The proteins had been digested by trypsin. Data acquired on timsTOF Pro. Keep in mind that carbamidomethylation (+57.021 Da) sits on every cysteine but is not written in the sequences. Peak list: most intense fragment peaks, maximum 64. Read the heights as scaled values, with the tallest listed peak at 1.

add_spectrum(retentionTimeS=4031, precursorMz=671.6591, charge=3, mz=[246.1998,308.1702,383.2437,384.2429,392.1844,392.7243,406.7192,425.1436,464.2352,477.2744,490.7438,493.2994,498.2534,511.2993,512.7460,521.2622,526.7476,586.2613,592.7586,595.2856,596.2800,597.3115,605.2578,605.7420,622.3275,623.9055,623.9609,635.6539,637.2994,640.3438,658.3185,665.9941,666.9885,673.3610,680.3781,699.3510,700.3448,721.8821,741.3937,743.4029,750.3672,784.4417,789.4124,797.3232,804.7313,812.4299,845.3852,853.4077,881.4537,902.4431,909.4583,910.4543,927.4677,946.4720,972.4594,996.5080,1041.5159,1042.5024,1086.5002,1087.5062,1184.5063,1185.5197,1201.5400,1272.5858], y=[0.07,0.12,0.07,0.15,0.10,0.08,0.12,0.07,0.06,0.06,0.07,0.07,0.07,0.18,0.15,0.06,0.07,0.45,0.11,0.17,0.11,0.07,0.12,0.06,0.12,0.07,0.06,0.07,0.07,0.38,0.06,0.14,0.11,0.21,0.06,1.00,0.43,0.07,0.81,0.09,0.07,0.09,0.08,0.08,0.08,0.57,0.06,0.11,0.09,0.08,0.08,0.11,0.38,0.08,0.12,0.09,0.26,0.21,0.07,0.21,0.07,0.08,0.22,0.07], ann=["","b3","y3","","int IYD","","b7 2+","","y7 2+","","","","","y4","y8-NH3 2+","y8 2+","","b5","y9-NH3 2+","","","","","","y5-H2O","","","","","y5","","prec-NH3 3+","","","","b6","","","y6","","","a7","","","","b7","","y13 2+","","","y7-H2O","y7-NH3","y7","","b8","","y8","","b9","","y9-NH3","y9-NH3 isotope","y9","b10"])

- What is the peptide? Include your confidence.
    GHIYDILCNWTEQHVK [very strong]

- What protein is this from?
  Malic enzyme (EDS130_LOCUS8638, A0A813XLK7, Adineta ricciae), residues 164 to 179; it is shared, with other genes numbering 1.